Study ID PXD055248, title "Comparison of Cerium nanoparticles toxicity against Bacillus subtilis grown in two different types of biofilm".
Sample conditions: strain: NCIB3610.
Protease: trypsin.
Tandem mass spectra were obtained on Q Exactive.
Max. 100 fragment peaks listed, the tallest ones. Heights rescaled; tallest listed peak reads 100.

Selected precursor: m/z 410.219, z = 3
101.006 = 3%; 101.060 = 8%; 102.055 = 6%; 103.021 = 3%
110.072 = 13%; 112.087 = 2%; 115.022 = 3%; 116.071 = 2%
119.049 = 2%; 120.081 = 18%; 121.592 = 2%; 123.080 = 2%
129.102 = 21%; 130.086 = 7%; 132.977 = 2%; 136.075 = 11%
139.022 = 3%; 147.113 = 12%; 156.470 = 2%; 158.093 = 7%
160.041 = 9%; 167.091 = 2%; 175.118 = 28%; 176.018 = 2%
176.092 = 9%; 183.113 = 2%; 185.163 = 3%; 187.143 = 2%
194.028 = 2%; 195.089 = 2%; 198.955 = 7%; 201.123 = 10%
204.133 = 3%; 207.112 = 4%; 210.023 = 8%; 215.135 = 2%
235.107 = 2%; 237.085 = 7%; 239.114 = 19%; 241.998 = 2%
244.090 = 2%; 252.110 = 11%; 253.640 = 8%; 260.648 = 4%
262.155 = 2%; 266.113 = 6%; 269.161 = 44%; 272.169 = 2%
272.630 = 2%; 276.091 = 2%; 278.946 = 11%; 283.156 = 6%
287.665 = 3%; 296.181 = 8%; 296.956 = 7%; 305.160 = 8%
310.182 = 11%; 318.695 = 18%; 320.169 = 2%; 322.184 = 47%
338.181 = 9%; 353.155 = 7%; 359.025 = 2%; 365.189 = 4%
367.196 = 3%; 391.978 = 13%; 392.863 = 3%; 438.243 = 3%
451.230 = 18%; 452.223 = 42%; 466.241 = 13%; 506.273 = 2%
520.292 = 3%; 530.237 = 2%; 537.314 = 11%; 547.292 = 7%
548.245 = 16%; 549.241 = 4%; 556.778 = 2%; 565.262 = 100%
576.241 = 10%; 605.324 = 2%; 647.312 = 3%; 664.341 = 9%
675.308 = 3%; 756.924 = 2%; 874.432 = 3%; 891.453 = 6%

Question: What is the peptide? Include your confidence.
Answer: VTHNLVNEFR
Conf.: 0.99
Other candidates: -

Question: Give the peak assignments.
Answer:
mz,ion
175.12,y1
322.18,y2
451.23,y3
565.26,y4
664.34,y5
891.45,y7
201.12,b2
338.18,b3
452.22,b4
283.16,b5^2+
158.09,y1-NH3
305.16,y2-NH3
548.25,y4-NH3
647.31,y5-NH3
874.43,y7-NH3
556.78,y9-NH3^2+
183.11,b2-H2O
320.17,b3-H2O
547.29,b5-H2O
310.18,a3
239.11,int(TH)
244.09,int(NE)
252.11,int(HN)
353.16,int(THN)
365.19,int(HNL)
466.24,int(THNL)
102.06,Imm-E
110.07,Imm-H
112.09,Imm-R-NH3
120.08,Imm-F

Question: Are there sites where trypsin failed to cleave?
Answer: None.